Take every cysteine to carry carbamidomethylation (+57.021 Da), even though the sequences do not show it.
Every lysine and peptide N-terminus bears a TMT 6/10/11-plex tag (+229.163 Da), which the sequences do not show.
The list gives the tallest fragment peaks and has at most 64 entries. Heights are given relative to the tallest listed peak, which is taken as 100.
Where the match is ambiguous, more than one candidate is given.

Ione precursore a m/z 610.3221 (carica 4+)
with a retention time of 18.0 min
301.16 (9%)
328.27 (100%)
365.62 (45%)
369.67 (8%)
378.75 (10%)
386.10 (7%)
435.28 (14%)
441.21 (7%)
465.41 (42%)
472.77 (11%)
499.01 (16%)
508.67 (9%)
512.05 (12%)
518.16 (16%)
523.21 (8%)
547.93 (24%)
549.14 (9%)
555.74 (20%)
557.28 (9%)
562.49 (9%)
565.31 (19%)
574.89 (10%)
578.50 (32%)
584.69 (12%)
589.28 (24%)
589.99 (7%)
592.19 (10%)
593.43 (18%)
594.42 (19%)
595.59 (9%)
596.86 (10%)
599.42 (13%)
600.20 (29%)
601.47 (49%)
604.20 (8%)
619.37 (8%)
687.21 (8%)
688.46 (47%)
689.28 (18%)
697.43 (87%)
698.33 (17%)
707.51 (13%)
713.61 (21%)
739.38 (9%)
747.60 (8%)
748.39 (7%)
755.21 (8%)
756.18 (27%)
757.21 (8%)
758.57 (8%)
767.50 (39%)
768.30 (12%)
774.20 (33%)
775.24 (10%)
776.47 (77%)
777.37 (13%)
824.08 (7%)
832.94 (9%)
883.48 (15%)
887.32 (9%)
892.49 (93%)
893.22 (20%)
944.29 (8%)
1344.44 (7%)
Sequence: APSDSSLGTPSDGRPELRGPGR (very high)
Monoisotopic mass: 2437.2513 Da; Precursor mass error: +3.3 ppm; Matched intensity: 56%; Source protein: Cdc42-interacting protein 4 (TRIP10, Q15642); Organism: Homo sapiens; Neutral mass: 2437.259 Da
Annotation:
328.27,y(6)^2+
892.49,b(16)^2+
697.43,y(13)^2+
776.47,y(15)^2+
688.46,y(13)-H2O^2+
465.41,y(13)^3+
767.50,y(15)-H2O^2+ or y(7)-NH3
774.20,b(6)
600.20,b(4)
547.93,y(10)^2+
713.61,y(21)^3+
555.74,y(16)^3+
518.16,y(15)^3+
883.48,b(16)-H2O^2+
775.24,b(6) iso1
887.32,b(7)
832.94,y(16)^2+
301.16,b(1)
687.21,b(5)
523.21,b(9)^2+
944.29,b(8)
386.10,y(4)
824.08,y(16)-H2O^2+
441.21,y(8)^2+
1344.44,b(12)

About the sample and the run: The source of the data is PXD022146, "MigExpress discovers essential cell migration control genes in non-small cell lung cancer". The sample was sourced from Homo sapiens. The sample: material: cultured cells (cell lysate); medium: RPMI with 10% FBS. Proteolytic enzyme: trypsin. The instrument in this experiment was Orbitrap Fusion Lumos; ions were fragmented by CID. Expect fragment mass errors of up to 0.5 m/z.